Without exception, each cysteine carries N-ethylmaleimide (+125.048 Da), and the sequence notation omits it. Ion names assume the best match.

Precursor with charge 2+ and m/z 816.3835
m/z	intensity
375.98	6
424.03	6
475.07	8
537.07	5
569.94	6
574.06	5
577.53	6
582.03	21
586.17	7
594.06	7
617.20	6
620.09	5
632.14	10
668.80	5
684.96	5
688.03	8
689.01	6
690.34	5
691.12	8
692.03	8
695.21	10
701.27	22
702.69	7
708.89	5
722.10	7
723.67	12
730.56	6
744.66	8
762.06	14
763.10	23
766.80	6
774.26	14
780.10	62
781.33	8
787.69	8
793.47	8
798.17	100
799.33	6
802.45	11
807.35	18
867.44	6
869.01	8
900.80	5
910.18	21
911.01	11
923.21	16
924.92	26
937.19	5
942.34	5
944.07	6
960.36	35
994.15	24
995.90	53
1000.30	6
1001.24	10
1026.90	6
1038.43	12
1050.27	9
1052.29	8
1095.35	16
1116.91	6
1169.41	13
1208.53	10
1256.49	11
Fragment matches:
582.03 → y4
695.21 → y5
923.21 → y7
994.15 → y8
1095.35 → y9
1208.53 → y10
424.03 → b3
537.07 → b4
937.19 → b8
1050.27 → b9
620.09 → b5-H2O
691.12 → b6-H2O
807.35 → parent-H2O++
Peptide: YMELTADIIDEYR (0.75); or anything else (0.25)

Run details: Cleaved with trypsin. Setup: Orbitrap Fusion Lumos, CID. Fragment m/z values are accurate only to about 0.5.